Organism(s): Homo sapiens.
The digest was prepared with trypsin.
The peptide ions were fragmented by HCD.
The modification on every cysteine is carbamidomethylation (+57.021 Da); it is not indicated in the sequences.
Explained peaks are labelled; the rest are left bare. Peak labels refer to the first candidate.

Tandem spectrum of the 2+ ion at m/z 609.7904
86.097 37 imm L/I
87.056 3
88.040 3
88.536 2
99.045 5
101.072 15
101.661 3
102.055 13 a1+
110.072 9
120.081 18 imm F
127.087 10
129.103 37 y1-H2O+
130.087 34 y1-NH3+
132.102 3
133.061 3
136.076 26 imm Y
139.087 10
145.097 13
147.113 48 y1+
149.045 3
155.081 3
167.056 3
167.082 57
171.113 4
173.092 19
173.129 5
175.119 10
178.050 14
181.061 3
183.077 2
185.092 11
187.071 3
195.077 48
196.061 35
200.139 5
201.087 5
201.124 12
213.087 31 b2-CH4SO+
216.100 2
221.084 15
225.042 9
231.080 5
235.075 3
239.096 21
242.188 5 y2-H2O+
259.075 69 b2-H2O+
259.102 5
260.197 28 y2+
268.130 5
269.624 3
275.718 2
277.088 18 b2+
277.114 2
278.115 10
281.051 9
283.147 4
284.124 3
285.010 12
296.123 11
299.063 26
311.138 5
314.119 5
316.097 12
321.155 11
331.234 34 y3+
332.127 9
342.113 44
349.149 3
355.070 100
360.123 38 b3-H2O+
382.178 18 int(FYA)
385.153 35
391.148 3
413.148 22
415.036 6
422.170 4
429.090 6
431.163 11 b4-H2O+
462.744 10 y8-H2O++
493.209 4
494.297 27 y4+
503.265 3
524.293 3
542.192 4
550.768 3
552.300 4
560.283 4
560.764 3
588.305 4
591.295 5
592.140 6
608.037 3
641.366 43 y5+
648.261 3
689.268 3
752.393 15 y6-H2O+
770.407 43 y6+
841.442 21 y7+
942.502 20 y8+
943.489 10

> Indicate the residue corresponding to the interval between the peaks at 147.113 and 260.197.
The spacing of 113.084 matches leucine or isoleucine (L/I), whose residue mass is 113.084.

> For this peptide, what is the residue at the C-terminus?
It is lysine (K).

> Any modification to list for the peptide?
Yes. What should be reported: oxidation on M2.

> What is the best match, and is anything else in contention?
EM(ox)TAEFYALK 0.99

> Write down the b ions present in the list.
b2.

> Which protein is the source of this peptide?
Transformation/transcription domain-associated protein (TRRAP, Q9Y4A5), residues 3116 to 3125.

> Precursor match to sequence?
Since the calculated m/z is 609.7892, the error works out to +2.0 ppm.

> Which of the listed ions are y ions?
y1, y2, y3, y4, y5, y6, y7 and y8.